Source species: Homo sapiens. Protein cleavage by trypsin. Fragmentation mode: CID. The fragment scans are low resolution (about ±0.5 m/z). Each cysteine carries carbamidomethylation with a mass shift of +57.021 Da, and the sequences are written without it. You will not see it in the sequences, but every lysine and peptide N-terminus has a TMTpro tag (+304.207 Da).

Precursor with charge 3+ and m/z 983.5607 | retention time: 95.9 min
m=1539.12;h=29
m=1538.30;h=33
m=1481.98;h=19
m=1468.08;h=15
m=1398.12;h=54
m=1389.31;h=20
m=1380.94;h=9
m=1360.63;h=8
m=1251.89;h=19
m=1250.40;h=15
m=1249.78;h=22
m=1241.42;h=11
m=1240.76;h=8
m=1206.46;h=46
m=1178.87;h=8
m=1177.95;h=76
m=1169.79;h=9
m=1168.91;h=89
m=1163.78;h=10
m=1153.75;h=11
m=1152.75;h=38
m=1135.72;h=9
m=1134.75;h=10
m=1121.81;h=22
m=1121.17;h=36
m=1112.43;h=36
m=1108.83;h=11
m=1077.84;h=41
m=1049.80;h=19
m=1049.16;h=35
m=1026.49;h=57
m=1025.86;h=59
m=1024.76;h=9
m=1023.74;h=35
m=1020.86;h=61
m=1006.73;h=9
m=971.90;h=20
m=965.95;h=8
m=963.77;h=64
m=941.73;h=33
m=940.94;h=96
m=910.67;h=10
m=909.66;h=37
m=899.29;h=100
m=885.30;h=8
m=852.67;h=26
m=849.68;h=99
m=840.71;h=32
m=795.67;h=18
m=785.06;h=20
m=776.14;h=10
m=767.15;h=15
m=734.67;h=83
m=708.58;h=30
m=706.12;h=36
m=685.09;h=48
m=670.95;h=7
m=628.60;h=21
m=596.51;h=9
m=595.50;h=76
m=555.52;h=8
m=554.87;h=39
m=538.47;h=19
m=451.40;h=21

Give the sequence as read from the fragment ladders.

A precursor at m/z 983.5607 with charge 3+ means a neutral mass of 2947.660 Da.

y ions in order from the C-terminus, measured from water plus a proton (19.018):
y1 451.40: +432.38 = K(+304.21)
y2 538.47: +87.07 = S
y3 595.50: +57.03 = G
y4 708.58: +113.08 = L/I
y5 795.67: +87.09 = S
y6 852.67: +57.00 = G
y7 909.66: +56.99 = G
y8 1023.74: +114.08 = N
y9 1152.75: +129.01 = E
y10 1251.89: +99.14 = V
y11 1380.94: +129.05 = E
y12 1481.98: +101.04 = T
From the last y ion to the intact peptide (MH+): 1466.69 = residues left unassigned

Take a proton (1.007) as the start and read the b series from the N-terminus:
b ion 1108.83: +1107.82 = residues left unassigned
b ion 1468.08: +359.25 = residues left unassigned

These steps get as far as <gap 1107.82><gap 359.25>TEVENGGSLGSK, leaving the gaps open. I and L are not distinguished.

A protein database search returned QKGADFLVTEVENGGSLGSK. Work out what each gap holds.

1107.82 Da is (tmtpro)-QK(tmtpro)GAD, whose residues add up to 1107.653.
359.25 Da is FLV, whose residues add up to 359.221.
Peptide mass: 2947.644 Da (calculated).

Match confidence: very high
Identified fragments: 451.40 is y1, 538.47 is y2, 595.50 is y3, 708.58 is y4, 795.67 is y5, 852.67 is y6, 909.66 is y7, 1023.74 is y8, 1152.75 is y9, 1251.89 is y10, 1380.94 is y11, 1481.98 is y12, 1108.83 is b5, 554.87 is b5^2+, 628.60 is b6^2+, 685.09 is b7^2+, 1468.08 is b8, 734.67 is b8^2+, 785.06 is b9^2+, 849.68 is b10^2+, 899.29 is b11^2+, 963.77 is b12^2+, 1020.86 is b13^2+, 1049.16 is b14^2+, 1077.84 is b15^2+, 1121.17 is b16^2+, 1177.95 is b17^2+, 1206.46 is b18^2+, 1006.73 is y8-NH3, 1134.75 is y9-H2O, 840.71 is b10-H2O^2+, 1112.43 is b16-H2O^2+, 1168.91 is b17-H2O^2+, 1240.76 is b19-H2O^2+, 1249.78 is b19^2+ or y19-H2O^2+, 596.51 is y3 isotope, 910.67 is y7 isotope, 1024.76 is y8 isotope, 1153.75 is y9 isotope